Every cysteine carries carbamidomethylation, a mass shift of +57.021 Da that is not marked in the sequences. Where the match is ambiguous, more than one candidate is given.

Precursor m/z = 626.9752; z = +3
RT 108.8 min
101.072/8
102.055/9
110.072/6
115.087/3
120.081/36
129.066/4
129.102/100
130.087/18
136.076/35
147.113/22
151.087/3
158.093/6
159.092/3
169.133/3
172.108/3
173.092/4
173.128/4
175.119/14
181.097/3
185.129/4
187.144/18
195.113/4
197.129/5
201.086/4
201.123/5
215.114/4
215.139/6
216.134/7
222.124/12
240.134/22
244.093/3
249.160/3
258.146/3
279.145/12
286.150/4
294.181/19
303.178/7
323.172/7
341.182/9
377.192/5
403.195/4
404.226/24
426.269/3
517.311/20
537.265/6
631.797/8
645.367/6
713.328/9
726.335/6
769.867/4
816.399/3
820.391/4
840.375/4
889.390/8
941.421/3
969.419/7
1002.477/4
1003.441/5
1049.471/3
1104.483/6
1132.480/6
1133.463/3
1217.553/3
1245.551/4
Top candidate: [-17.0265]-QKTLYGRPNWDNEFK
Chance of being right: 99%
Theoretical neutral mass: 1877.9060 Da
Matched intensity: 57%
Taxon: Homo sapiens
Order taken from the database: Q1-K2, G6-R7, P8-D11, N12-E13
Ions assigned: y1 = 147.11; y2 = 294.18; y4 = 537.27; y8 = 1049.47; y10(2+) = 631.80; y11(2+) = 713.33; y12(2+) = 769.87; y13(2+) = 820.39; b2 = 240.13; b3 = 341.18; y1-18 = 129.10; y1-17 = 130.09; y10-17 = 1245.55; b2-18 = 222.12; b3-18 = 323.17; int. YGR = 377.19; Q immonium = 101.07; E immonium = 102.06; F immonium = 120.08; Y immonium = 136.08; W immonium = 159.09

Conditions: This one is from Homo sapiens. Experimental condition: material: peripheral blood mononuclear cells; treatment: untreated control; extract: cytoplasmic proteins; method: LC-MS/MS, Q Exactive. Protein digestion was performed with trypsin. Fragmentation method: HCD.